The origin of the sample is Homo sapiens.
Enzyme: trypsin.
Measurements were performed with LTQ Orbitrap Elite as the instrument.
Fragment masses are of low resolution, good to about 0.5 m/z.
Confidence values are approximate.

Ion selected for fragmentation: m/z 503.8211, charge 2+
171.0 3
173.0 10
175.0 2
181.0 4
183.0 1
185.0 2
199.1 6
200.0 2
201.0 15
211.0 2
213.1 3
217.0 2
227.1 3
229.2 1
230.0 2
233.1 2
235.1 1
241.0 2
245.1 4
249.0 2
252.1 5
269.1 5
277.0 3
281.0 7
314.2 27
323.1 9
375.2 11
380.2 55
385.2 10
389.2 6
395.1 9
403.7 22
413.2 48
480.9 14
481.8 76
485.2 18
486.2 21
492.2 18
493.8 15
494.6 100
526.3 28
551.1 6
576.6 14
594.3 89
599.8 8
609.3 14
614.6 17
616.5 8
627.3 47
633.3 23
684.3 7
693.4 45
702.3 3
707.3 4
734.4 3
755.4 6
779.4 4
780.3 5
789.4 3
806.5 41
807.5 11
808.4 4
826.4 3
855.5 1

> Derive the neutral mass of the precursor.
The value is 1005.628 Da, the product of (m/z − 1.00728) and 2.

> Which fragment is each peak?
181.0 = y1 +R[Label:13C(6)], 252.1 = y2 +A, 323.1 = y3 +A, 380.2 = y4 +G, 594.3 = y6 +LT, 693.4 = y7 +V, 806.5 = y8 +L, 403.7 = y8++, 201.0 = b2 +SL, 314.2 = b3 +L, 413.2 = b4 +V, 526.3 = b5 +L, 627.3 = b6 +T, 684.3 = b7 +G, 755.4 = b8 +A, 826.4 = b9 +A, 789.4 = y8-NH3, 609.3 = b6-H2O, 173.0 = a2, 385.2 = a4, 494.6 = precursor-H2O++, 807.5 = y8 13C

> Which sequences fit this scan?
1) SLLVLTGAAR[Label:13C(6)] - 0.99

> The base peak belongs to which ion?
What appears at m/z 494.6 is precursor-H2O++, namely the whole peptide after loss of water.

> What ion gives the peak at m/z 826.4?
At m/z 826.4: b9, corresponding to the first 9 residues (SLLVLTGAA), charge 1+.